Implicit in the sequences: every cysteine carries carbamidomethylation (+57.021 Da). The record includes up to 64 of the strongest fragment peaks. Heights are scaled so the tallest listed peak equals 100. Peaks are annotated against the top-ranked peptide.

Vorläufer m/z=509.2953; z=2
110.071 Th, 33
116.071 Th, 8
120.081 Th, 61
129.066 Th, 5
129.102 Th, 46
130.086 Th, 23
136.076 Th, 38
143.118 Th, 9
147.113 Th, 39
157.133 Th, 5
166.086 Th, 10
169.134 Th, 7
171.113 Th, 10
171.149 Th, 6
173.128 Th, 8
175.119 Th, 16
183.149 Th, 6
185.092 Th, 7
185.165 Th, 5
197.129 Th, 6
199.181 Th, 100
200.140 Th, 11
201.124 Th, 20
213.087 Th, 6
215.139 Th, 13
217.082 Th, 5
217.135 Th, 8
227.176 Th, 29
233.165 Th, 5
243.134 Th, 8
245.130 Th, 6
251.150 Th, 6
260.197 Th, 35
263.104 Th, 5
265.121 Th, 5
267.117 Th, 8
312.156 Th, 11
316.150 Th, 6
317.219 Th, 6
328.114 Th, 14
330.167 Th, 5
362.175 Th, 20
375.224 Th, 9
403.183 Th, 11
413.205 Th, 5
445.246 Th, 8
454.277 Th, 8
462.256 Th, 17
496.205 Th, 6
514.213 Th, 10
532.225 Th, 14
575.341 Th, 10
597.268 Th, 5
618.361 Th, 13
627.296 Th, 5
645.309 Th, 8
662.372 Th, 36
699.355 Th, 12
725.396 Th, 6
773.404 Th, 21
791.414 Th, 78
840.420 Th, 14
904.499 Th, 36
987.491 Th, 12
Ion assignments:
y1	147.113
y2	260.197
y3	375.224
y4	462.256
y5	575.341
y6	662.372
y7	791.414
y8	904.499
b2	227.176
y1-H2O	129.102
y1-NH3	130.086
y7-H2O	773.404
a2	199.181
internal SL-CO	173.128
internal SL	201.124
internal LE-CO	215.139
internal ES	217.082
internal LE	243.134
internal LES-H2O	312.156
internal LSD	316.150
internal LES	330.167
internal SLSD	403.183
Peptide call: ILESLSDIK
Reliability: 0.99
Chemical formula: C45H80N10O16
Monoisotopic mass: 1016.5754 Da
Mass error: +0.7 ppm
Share of listed intensity explained: 55%
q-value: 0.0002
Cleavage: one end was not made by the enzyme

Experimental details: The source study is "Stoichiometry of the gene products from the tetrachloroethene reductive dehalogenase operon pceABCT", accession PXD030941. Source organism: Dehalobacter restrictus. The digestion used trypsin. Run on Orbitrap Exploris 480, fragmented with HCD.